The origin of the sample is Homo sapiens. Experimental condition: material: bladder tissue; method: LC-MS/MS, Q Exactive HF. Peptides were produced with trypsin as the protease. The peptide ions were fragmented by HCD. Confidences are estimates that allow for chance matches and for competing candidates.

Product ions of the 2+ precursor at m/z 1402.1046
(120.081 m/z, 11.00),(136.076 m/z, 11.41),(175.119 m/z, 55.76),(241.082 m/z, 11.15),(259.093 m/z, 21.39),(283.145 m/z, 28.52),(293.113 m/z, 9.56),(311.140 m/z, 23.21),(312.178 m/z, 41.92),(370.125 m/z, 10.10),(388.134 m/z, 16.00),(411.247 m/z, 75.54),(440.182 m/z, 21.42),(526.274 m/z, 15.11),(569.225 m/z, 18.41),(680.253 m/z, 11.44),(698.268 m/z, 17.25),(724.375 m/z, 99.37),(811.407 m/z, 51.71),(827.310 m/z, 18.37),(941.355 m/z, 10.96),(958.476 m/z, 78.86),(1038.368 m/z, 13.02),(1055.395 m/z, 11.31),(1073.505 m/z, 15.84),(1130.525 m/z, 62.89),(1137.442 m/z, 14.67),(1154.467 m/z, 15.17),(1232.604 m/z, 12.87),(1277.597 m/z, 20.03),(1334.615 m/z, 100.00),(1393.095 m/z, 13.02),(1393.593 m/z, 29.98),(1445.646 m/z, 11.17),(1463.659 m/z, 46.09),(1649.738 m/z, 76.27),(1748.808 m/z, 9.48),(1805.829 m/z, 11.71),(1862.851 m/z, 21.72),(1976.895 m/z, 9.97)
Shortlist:
#1 FYEEEENGGVWEGFGDFSPTDVHR (0.99)
Chemical formula: C126H167N31O43 | Calculated mass: 2802.1834 Da | Intensity explained: 99% | Backbone bonds with an ion: 21 of 23 | Source protein: Nuclear factor NF-kappa-B p105 subunit (NFKB1, P19838) | Location: 284-307 | Protein's organism: Homo sapiens | Precursor neutral mass: 2802.195 Da | Order not fixed by the main ion series: F1-Y2, P19-T20
Fragment assignments: 120.081 [imm(F)], 136.076 [imm(Y)], 175.119 [y1], 241.082 [EE-H2O internal], 259.093 [EE internal], 283.145 [a2], 293.113 [YE internal], 311.140 [b2], 312.178 [y2], 370.125 [EEE-H2O internal], 388.134 [EEE internal], 411.247 [y3], 440.182 [b3], 526.274 [y4], 569.225 [b4], 680.253 [b5-H2O], 698.268 [b5], 724.375 [y6], 811.407 [y7], 827.310 [b6], 941.355 [b7], 958.476 [y8], 1038.368 [b9-NH3], 1055.395 [b9], 1073.505 [y9], 1130.525 [y10], 1137.442 [b10-NH3], 1154.467 [b10], 1277.597 [y11], 1334.615 [y12], 1393.095 [p-H2O(2+)], 1393.593 [p-NH3(2+)], 1445.646 [y13-H2O], 1463.659 [y13], 1649.738 [y14], 1748.808 [y15], 1805.829 [y16], 1862.851 [y17], 1976.895 [y18]